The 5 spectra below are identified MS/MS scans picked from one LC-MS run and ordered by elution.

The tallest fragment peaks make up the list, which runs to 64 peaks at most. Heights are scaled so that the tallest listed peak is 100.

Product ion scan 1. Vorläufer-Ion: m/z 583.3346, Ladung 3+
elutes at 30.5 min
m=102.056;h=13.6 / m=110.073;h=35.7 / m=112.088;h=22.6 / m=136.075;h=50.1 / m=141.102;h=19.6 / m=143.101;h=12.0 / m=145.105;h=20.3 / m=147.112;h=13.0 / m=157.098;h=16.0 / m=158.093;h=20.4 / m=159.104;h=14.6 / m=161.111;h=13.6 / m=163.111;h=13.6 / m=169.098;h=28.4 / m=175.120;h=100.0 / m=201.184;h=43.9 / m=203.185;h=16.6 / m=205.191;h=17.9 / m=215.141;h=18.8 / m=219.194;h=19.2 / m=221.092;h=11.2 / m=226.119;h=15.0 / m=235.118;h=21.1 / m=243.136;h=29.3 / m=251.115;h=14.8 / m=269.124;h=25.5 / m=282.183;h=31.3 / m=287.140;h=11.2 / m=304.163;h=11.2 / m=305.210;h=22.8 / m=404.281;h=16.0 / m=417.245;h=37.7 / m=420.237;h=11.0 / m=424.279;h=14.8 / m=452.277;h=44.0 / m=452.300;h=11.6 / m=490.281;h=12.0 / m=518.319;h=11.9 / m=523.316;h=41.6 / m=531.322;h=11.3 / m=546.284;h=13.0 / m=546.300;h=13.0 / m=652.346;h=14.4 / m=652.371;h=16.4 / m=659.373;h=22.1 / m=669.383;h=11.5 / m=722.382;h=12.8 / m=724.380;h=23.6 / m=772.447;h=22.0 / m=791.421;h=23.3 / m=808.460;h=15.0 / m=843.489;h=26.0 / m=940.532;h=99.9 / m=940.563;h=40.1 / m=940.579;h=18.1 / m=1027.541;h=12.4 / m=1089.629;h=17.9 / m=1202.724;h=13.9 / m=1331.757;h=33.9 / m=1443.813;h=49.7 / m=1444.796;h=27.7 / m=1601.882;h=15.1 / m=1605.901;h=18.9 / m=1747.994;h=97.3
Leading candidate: [iTRAQ8plex]-FAERPALLELER - very strong
Elemental formula: C72[13C]7H130N21[15N]O22 | Calculated monoisotopic mass: 1746.9935 Da | Species: Felis catus | Residues whose order the peaks leave open: none
Ion assignments:
m=102.056;h=13.6 "E immonium" / m=110.073;h=35.7 "n/a" / m=112.088;h=22.6 "R-NH3 immonium" / m=136.075;h=50.1 "n/a" / m=141.102;h=19.6 "n/a" / m=143.101;h=12.0 "n/a" / m=145.105;h=20.3 "n/a" / m=147.112;h=13.0 "n/a" / m=157.098;h=16.0 "n/a" / m=158.093;h=20.4 "y1-NH3" / m=159.104;h=14.6 "n/a" / m=161.111;h=13.6 "n/a" / m=163.111;h=13.6 "n/a" / m=169.098;h=28.4 "n/a" / m=175.120;h=100.0 "y1" / m=201.184;h=43.9 "n/a" / m=203.185;h=16.6 "n/a" / m=205.191;h=17.9 "n/a" / m=215.141;h=18.8 "n/a" / m=219.194;h=19.2 "n/a" / m=221.092;h=11.2 "n/a" / m=226.119;h=15.0 "n/a" / m=235.118;h=21.1 "n/a" / m=243.136;h=29.3 "n/a" / m=251.115;h=14.8 "n/a" / m=269.124;h=25.5 "n/a" / m=282.183;h=31.3 "n/a" / m=287.140;h=11.2 "y2-NH3" / m=304.163;h=11.2 "y2" / m=305.210;h=22.8 "intact tag" / m=404.281;h=16.0 "n/a" / m=417.245;h=37.7 "y3" / m=420.237;h=11.0 "n/a" / m=424.279;h=14.8 "a1" / m=452.277;h=44.0 "b1" / m=452.300;h=11.6 "n/a" / m=490.281;h=12.0 "n/a" / m=518.319;h=11.9 "n/a" / m=523.316;h=41.6 "b2" / m=531.322;h=11.3 "n/a" / m=546.284;h=13.0 "y4" / m=546.300;h=13.0 "n/a" / m=652.346;h=14.4 "n/a" / m=652.371;h=16.4 "b3" / m=659.373;h=22.1 "y5" / m=669.383;h=11.5 "n/a" / m=722.382;h=12.8 "n/a" / m=724.380;h=23.6 "n/a" / m=772.447;h=22.0 "y6" / m=791.421;h=23.3 "b4-NH3" / m=808.460;h=15.0 "b4" / m=843.489;h=26.0 "y7" / m=940.532;h=99.9 "y8" / m=940.563;h=40.1 "n/a" / m=940.579;h=18.1 "n/a" / m=1027.541;h=12.4 "n/a" / m=1089.629;h=17.9 "b7" / m=1202.724;h=13.9 "b8" / m=1331.757;h=33.9 "b9" / m=1443.813;h=49.7 "n/a" / m=1444.796;h=27.7 "n/a" / m=1601.882;h=15.1 "n/a" / m=1605.901;h=18.9 "n/a" / m=1747.994;h=97.3 "p"

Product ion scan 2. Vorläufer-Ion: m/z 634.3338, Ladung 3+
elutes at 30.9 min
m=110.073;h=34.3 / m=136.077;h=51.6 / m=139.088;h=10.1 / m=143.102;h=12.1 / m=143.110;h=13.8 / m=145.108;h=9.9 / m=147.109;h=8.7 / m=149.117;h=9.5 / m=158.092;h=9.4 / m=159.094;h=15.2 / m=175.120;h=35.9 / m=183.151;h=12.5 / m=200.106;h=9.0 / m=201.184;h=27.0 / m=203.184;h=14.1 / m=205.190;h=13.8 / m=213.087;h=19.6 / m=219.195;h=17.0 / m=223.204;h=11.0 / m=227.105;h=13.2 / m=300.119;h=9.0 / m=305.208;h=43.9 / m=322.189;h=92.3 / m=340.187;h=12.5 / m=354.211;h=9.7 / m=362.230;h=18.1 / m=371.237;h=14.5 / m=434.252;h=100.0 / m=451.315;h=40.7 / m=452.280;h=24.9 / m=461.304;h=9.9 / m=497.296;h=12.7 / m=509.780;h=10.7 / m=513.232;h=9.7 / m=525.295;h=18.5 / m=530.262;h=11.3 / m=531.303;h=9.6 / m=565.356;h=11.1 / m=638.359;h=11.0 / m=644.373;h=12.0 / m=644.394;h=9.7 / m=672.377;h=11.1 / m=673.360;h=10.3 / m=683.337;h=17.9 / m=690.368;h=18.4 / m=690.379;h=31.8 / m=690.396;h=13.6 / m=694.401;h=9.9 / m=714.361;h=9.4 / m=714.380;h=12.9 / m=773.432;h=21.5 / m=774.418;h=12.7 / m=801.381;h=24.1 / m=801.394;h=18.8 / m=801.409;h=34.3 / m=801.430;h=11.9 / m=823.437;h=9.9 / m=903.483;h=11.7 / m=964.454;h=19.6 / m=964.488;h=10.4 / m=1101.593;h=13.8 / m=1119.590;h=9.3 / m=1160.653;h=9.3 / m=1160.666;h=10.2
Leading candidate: [iTRAQ8plex]-GYFEYIEENK[iTRAQ8plex] at M+1 - strong
Elemental formula: C74[13C]14H130N18[15N]2O26 | Calculated monoisotopic mass: 1898.9876 Da | Residues whose order the peaks leave open: none
Ion assignments:
m=110.073;h=34.3 "n/a" / m=136.077;h=51.6 "Y immonium" / m=139.088;h=10.1 "n/a" / m=143.102;h=12.1 "n/a" / m=143.110;h=13.8 "n/a" / m=145.108;h=9.9 "n/a" / m=147.109;h=8.7 "n/a" / m=149.117;h=9.5 "n/a" / m=158.092;h=9.4 "n/a" / m=159.094;h=15.2 "n/a" / m=175.120;h=35.9 "n/a" / m=183.151;h=12.5 "n/a" / m=200.106;h=9.0 "n/a" / m=201.184;h=27.0 "n/a" / m=203.184;h=14.1 "n/a" / m=205.190;h=13.8 "n/a" / m=213.087;h=19.6 "n/a" / m=219.195;h=17.0 "n/a" / m=223.204;h=11.0 "n/a" / m=227.105;h=13.2 "n/a" / m=300.119;h=9.0 "n/a" / m=305.208;h=43.9 "n/a" / m=322.189;h=92.3 "n/a" / m=340.187;h=12.5 "n/a" / m=354.211;h=9.7 "n/a" / m=362.230;h=18.1 "b1" / m=371.237;h=14.5 "n/a" / m=434.252;h=100.0 "n/a" / m=451.315;h=40.7 "y1" / m=452.280;h=24.9 "n/a" / m=461.304;h=9.9 "n/a" / m=497.296;h=12.7 "a2" / m=509.780;h=10.7 "n/a" / m=513.232;h=9.7 "n/a" / m=525.295;h=18.5 "b2" / m=530.262;h=11.3 "n/a" / m=531.303;h=9.6 "n/a" / m=565.356;h=11.1 "y2" / m=638.359;h=11.0 "n/a" / m=644.373;h=12.0 "a3" / m=644.394;h=9.7 "n/a" / m=672.377;h=11.1 "b3" / m=673.360;h=10.3 "n/a" / m=683.337;h=17.9 "n/a" / m=690.368;h=18.4 "n/a" / m=690.379;h=31.8 "n/a" / m=690.396;h=13.6 "n/a" / m=694.401;h=9.9 "y3" / m=714.361;h=9.4 "n/a" / m=714.380;h=12.9 "n/a" / m=773.432;h=21.5 "n/a" / m=774.418;h=12.7 "n/a" / m=801.381;h=24.1 "n/a" / m=801.394;h=18.8 "n/a" / m=801.409;h=34.3 "b4" / m=801.430;h=11.9 "n/a" / m=823.437;h=9.9 "y4" / m=903.483;h=11.7 "n/a" / m=964.454;h=19.6 "n/a" / m=964.488;h=10.4 "b5" / m=1101.593;h=13.8 "n/a" / m=1119.590;h=9.3 "n/a" / m=1160.653;h=9.3 "n/a" / m=1160.666;h=10.2 "n/a"

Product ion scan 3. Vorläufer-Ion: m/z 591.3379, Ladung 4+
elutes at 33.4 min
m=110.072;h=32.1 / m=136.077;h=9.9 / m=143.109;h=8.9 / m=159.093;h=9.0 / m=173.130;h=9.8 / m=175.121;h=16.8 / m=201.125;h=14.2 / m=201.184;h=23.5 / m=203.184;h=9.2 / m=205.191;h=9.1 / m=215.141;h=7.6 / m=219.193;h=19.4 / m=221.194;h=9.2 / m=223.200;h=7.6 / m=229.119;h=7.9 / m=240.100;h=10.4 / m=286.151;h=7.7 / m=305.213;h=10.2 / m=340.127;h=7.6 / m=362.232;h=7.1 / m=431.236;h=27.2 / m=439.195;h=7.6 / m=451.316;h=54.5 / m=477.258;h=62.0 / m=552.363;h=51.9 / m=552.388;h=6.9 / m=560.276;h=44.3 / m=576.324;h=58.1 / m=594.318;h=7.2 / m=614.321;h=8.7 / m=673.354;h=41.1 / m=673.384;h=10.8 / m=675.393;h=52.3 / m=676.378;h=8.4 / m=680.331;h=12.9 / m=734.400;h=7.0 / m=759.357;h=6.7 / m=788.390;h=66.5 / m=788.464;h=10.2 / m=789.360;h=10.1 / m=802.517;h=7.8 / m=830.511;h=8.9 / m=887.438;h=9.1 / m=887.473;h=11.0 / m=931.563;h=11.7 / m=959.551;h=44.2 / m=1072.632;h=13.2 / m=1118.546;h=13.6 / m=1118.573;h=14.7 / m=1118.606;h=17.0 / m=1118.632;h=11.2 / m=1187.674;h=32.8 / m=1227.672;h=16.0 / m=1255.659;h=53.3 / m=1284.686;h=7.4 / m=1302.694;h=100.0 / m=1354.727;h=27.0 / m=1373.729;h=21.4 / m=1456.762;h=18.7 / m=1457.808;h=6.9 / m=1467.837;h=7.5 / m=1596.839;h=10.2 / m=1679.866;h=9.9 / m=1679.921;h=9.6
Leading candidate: [iTRAQ8plex]-GDVVLQSDHVIETLTK[iTRAQ8plex] - very strong
Elemental formula: C90[13C]14H176N26[15N]2O33 | Calculated monoisotopic mass: 2361.3365 Da | Species: Felis catus | Residues whose order the peaks leave open: Q6-D8, T13-L14
Ion assignments:
m=110.072;h=32.1 "H immonium" / m=136.077;h=9.9 "n/a" / m=143.109;h=8.9 "n/a" / m=159.093;h=9.0 "n/a" / m=173.130;h=9.8 "n/a" / m=175.121;h=16.8 "n/a" / m=201.125;h=14.2 "n/a" / m=201.184;h=23.5 "n/a" / m=203.184;h=9.2 "n/a" / m=205.191;h=9.1 "n/a" / m=215.141;h=7.6 "n/a" / m=219.193;h=19.4 "n/a" / m=221.194;h=9.2 "n/a" / m=223.200;h=7.6 "n/a" / m=229.119;h=7.9 "n/a" / m=240.100;h=10.4 "n/a" / m=286.151;h=7.7 "n/a" / m=305.213;h=10.2 "intact tag" / m=340.127;h=7.6 "n/a" / m=362.232;h=7.1 "b1" / m=431.236;h=27.2 "n/a" / m=439.195;h=7.6 "internal SDHV" / m=451.316;h=54.5 "y1" / m=477.258;h=62.0 "b2" / m=552.363;h=51.9 "y2" / m=552.388;h=6.9 "n/a" / m=560.276;h=44.3 "n/a" / m=576.324;h=58.1 "b3" / m=594.318;h=7.2 "n/a" / m=614.321;h=8.7 "n/a" / m=673.354;h=41.1 "n/a" / m=673.384;h=10.8 "n/a" / m=675.393;h=52.3 "b4" / m=676.378;h=8.4 "n/a" / m=680.331;h=12.9 "n/a" / m=734.400;h=7.0 "b11(2+)" / m=759.357;h=6.7 "n/a" / m=788.390;h=66.5 "n/a" / m=788.464;h=10.2 "b5" / m=789.360;h=10.1 "n/a" / m=802.517;h=7.8 "n/a" / m=830.511;h=8.9 "n/a" / m=887.438;h=9.1 "n/a" / m=887.473;h=11.0 "n/a" / m=931.563;h=11.7 "n/a" / m=959.551;h=44.2 "n/a" / m=1072.632;h=13.2 "n/a" / m=1118.546;h=13.6 "n/a" / m=1118.573;h=14.7 "n/a" / m=1118.606;h=17.0 "b8" / m=1118.632;h=11.2 "n/a" / m=1187.674;h=32.8 "n/a" / m=1227.672;h=16.0 "n/a" / m=1255.659;h=53.3 "b9" / m=1284.686;h=7.4 "n/a" / m=1302.694;h=100.0 "n/a" / m=1354.727;h=27.0 "b10" / m=1373.729;h=21.4 "n/a" / m=1456.762;h=18.7 "n/a" / m=1457.808;h=6.9 "n/a" / m=1467.837;h=7.5 "b11" / m=1596.839;h=10.2 "b12" / m=1679.866;h=9.9 "b13-H2O" / m=1679.921;h=9.6 "n/a"
Likely also present: [iTRAQ8plex]-RLQQELDDATVDLEQQR [z=4] - 431.236 [y3]; 560.276 [y4]; 673.354 [y5]; 788.390 [y6]; 830.511 [b4]; 959.551 [b5]; 1072.632 [b6]; 1302.694 [b8]; 1373.729 [b9]

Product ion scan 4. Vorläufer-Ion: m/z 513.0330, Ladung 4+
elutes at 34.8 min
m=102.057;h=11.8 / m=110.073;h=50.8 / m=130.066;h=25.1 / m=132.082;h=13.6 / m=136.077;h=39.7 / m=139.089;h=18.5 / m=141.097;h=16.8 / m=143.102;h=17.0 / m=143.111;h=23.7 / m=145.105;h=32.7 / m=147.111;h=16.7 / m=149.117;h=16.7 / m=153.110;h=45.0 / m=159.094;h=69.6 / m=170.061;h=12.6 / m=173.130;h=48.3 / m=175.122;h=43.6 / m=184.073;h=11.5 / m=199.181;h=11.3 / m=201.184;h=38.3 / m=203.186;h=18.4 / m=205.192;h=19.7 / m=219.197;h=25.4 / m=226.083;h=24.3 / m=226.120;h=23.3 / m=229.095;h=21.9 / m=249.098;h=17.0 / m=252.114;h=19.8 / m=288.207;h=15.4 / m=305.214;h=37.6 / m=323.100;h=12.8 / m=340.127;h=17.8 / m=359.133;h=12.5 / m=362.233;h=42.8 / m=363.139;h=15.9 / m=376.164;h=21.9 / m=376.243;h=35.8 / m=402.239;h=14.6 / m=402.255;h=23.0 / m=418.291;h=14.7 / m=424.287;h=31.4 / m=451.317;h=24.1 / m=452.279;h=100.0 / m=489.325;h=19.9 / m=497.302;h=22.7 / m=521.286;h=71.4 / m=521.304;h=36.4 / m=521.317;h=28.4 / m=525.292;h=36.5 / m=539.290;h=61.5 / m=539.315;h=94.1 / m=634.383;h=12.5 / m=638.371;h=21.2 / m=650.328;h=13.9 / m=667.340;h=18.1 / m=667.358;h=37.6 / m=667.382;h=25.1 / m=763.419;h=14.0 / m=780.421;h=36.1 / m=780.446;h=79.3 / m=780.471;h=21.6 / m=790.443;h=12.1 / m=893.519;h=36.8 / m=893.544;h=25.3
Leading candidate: [iTRAQ8plex]-FSLENNFLLQHNIR - very strong
Elemental formula: C86[13C]7H145N26[15N]O25 | Calculated monoisotopic mass: 2048.1110 Da | Species: Felis catus | Residues whose order the peaks leave open: L3-F7, Q10-H11
Ion assignments:
m=102.057;h=11.8 "n/a" / m=110.073;h=50.8 "H immonium" / m=130.066;h=25.1 "n/a" / m=132.082;h=13.6 "n/a" / m=136.077;h=39.7 "n/a" / m=139.089;h=18.5 "n/a" / m=141.097;h=16.8 "n/a" / m=143.102;h=17.0 "n/a" / m=143.111;h=23.7 "n/a" / m=145.105;h=32.7 "n/a" / m=147.111;h=16.7 "n/a" / m=149.117;h=16.7 "n/a" / m=153.110;h=45.0 "n/a" / m=159.094;h=69.6 "n/a" / m=170.061;h=12.6 "n/a" / m=173.130;h=48.3 "n/a" / m=175.122;h=43.6 "y1" / m=184.073;h=11.5 "n/a" / m=199.181;h=11.3 "n/a" / m=201.184;h=38.3 "n/a" / m=203.186;h=18.4 "n/a" / m=205.192;h=19.7 "n/a" / m=219.197;h=25.4 "n/a" / m=226.083;h=24.3 "n/a" / m=226.120;h=23.3 "n/a" / m=229.095;h=21.9 "n/a" / m=249.098;h=17.0 "n/a" / m=252.114;h=19.8 "n/a" / m=288.207;h=15.4 "y2" / m=305.214;h=37.6 "intact tag" / m=323.100;h=12.8 "n/a" / m=340.127;h=17.8 "n/a" / m=359.133;h=12.5 "n/a" / m=362.233;h=42.8 "n/a" / m=363.139;h=15.9 "n/a" / m=376.164;h=21.9 "internal NNF" / m=376.243;h=35.8 "n/a" / m=402.239;h=14.6 "y3" / m=402.255;h=23.0 "n/a" / m=418.291;h=14.7 "n/a" / m=424.287;h=31.4 "a1" / m=451.317;h=24.1 "n/a" / m=452.279;h=100.0 "b1" / m=489.325;h=19.9 "n/a" / m=497.302;h=22.7 "n/a" / m=521.286;h=71.4 "n/a" / m=521.304;h=36.4 "b2-H2O" / m=521.317;h=28.4 "n/a" / m=525.292;h=36.5 "n/a" / m=539.290;h=61.5 "n/a" / m=539.315;h=94.1 "b2" / m=634.383;h=12.5 "b3-H2O" / m=638.371;h=21.2 "n/a" / m=650.328;h=13.9 "y5-NH3" / m=667.340;h=18.1 "n/a" / m=667.358;h=37.6 "y5" / m=667.382;h=25.1 "n/a" / m=763.419;h=14.0 "b4-H2O" / m=780.421;h=36.1 "n/a" / m=780.446;h=79.3 "y6" / m=780.471;h=21.6 "n/a" / m=790.443;h=12.1 "n/a" / m=893.519;h=36.8 "y7" / m=893.544;h=25.3 "n/a"

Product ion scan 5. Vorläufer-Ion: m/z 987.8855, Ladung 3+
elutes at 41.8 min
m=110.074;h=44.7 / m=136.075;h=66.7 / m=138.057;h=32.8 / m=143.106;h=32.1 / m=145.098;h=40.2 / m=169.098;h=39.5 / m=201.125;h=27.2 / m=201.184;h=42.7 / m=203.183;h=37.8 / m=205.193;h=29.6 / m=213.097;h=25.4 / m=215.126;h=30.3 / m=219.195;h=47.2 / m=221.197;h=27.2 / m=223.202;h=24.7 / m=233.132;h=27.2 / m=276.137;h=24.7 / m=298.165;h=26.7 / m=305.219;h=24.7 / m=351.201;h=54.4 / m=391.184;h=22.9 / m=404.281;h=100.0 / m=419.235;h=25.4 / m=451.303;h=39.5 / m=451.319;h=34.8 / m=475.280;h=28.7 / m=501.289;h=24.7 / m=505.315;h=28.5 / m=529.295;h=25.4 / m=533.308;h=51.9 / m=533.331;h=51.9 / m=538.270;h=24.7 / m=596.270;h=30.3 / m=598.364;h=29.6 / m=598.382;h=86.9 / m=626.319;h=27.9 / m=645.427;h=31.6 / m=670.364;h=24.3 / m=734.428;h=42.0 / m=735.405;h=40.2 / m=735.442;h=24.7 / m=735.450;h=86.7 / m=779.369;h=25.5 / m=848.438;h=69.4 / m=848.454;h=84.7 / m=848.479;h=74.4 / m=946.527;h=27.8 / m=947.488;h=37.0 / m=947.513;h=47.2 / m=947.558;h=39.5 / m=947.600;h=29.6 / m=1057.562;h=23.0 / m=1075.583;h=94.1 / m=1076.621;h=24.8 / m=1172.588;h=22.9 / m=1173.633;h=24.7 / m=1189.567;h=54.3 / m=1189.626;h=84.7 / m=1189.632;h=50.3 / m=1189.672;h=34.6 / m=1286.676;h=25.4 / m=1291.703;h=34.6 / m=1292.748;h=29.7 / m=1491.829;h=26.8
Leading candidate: [iTRAQ8plex]-VELSDVQNPAISITENVLHFK[iTRAQ8plex] - very strong
Elemental formula: C119[13C]14H217N33[15N]2O40 | Calculated monoisotopic mass: 2960.6432 Da | Species: Felis catus | Residues whose order the peaks leave open: L3-D5, V6-Q7, A10-I11, S12-N16, V17-L18
Ion assignments:
m=110.074;h=44.7 "H immonium" / m=136.075;h=66.7 "n/a" / m=138.057;h=32.8 "n/a" / m=143.106;h=32.1 "n/a" / m=145.098;h=40.2 "n/a" / m=169.098;h=39.5 "n/a" / m=201.125;h=27.2 "n/a" / m=201.184;h=42.7 "n/a" / m=203.183;h=37.8 "n/a" / m=205.193;h=29.6 "n/a" / m=213.097;h=25.4 "n/a" / m=215.126;h=30.3 "n/a" / m=219.195;h=47.2 "n/a" / m=221.197;h=27.2 "n/a" / m=223.202;h=24.7 "n/a" / m=233.132;h=27.2 "n/a" / m=276.137;h=24.7 "n/a" / m=298.165;h=26.7 "n/a" / m=305.219;h=24.7 "n/a" / m=351.201;h=54.4 "n/a" / m=391.184;h=22.9 "n/a" / m=404.281;h=100.0 "b1" / m=419.235;h=25.4 "n/a" / m=451.303;h=39.5 "n/a" / m=451.319;h=34.8 "y1" / m=475.280;h=28.7 "n/a" / m=501.289;h=24.7 "n/a" / m=505.315;h=28.5 "n/a" / m=529.295;h=25.4 "n/a" / m=533.308;h=51.9 "n/a" / m=533.331;h=51.9 "b2" / m=538.270;h=24.7 "n/a" / m=596.270;h=30.3 "n/a" / m=598.364;h=29.6 "n/a" / m=598.382;h=86.9 "y2" / m=626.319;h=27.9 "n/a" / m=645.427;h=31.6 "n/a" / m=670.364;h=24.3 "n/a" / m=734.428;h=42.0 "n/a" / m=735.405;h=40.2 "n/a" / m=735.442;h=24.7 "y3" / m=735.450;h=86.7 "n/a" / m=779.369;h=25.5 "n/a" / m=848.438;h=69.4 "n/a" / m=848.454;h=84.7 "n/a" / m=848.479;h=74.4 "b5" / m=946.527;h=27.8 "n/a" / m=947.488;h=37.0 "n/a" / m=947.513;h=47.2 "n/a" / m=947.558;h=39.5 "n/a" / m=947.600;h=29.6 "y5" / m=1057.562;h=23.0 "n/a" / m=1075.583;h=94.1 "b7" / m=1076.621;h=24.8 "n/a" / m=1172.588;h=22.9 "b8-NH3" / m=1173.633;h=24.7 "b19-H2O(2+)" / m=1189.567;h=54.3 "n/a" / m=1189.626;h=84.7 "n/a" / m=1189.632;h=50.3 "b8" / m=1189.672;h=34.6 "n/a" / m=1286.676;h=25.4 "b9" / m=1291.703;h=34.6 "n/a" / m=1292.748;h=29.7 "n/a" / m=1491.829;h=26.8 "y10"

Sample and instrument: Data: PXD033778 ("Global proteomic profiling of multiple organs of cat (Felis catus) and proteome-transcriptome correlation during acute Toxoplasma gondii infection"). The analysed material came from Felis catus. The sample: time: 7 days post-infection. The peptides result from digestion with trypsin. The instrument used was TripleTOF 5600.